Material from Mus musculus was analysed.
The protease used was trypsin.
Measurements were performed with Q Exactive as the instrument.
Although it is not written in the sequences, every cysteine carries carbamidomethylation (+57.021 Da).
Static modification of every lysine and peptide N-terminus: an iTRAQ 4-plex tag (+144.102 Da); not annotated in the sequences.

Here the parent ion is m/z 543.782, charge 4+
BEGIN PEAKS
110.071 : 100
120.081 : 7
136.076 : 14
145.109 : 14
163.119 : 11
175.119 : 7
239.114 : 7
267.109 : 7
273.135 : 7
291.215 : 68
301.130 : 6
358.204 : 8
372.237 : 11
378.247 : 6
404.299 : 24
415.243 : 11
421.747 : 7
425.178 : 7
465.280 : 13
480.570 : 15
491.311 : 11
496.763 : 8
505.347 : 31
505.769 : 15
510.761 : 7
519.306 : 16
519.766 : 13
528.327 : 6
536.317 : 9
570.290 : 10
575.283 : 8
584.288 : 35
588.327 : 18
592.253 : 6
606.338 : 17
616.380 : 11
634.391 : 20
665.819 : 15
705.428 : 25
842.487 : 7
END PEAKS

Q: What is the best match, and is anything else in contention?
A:
1. LNFSHGTHEYHAETIK, probability 99%

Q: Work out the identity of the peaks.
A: 110.071: immonium H | 291.215: y1 | 584.288: b9(2+) | 505.347: y3 | 705.428: y5 | 404.299: y2 | 634.391: y4 | 588.327: b4-H2O | 606.338: b4 | 519.306: b3 | 665.819: b10(2+) | 136.076: immonium Y | 145.109: intact tag | 519.766: b8(2+) | 372.237: b2 | 616.380: y4-H2O | 491.311: a3 | 575.283: b9-H2O(2+) | 120.081: immonium F | 425.178: int GTHE | 273.135: int YH-CO | 267.109: int HE | 421.747: y6(2+) | 239.114: int TH | 842.487: y6 | 510.761: b8-H2O(2+) | 301.130: int YH